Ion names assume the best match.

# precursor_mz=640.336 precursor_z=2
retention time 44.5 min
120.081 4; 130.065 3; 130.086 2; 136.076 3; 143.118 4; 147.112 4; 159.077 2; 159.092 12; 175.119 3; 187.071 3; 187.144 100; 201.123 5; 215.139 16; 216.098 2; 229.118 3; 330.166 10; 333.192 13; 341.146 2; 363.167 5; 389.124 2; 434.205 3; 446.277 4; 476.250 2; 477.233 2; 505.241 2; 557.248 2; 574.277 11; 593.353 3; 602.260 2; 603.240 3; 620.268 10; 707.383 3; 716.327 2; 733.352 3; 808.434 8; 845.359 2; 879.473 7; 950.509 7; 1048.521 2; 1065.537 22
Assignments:
m/z 147.112: y1
m/z 333.192: y2
m/z 446.277: y3
m/z 707.383: y5
m/z 808.434: y6
m/z 879.473: y7
m/z 950.509: y8
m/z 1065.537: y9
m/z 215.139: b2
m/z 330.166: b3
m/z 130.086: y1-NH3
m/z 187.144: a2
m/z 159.077: internal-DA-CO
m/z 187.071: internal-DA
m/z 201.123: internal-LD-CO
m/z 216.098: internal-TN
m/z 229.118: internal-LD
m/z 363.167: internal-TNF
m/z 434.205: internal-ATNF
m/z 476.250: internal-TNFI
m/z 120.081: immonium F
m/z 159.092: immonium W
Suggested sequence: TLDAATNFIWK
Reliability: firm
Mods: none; Elemental formula: C60H90N14O17; Calculated mass: 1278.6608 Da; Backbone bonds with an ion: 8 of 10; Observed mass: 1278.657 Da; Peptide ends: one end was not made by the enzyme

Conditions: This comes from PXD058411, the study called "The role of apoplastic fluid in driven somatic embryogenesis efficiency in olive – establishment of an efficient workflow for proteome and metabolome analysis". The analysed material came from Olea europaea subsp. europaea. Experimental condition: strain: cultivar Galega vulgar, embryogenic line; material: conditioned culture medium (secretome). Proteins were digested with trypsin. Data were collected on Orbitrap Exploris 240.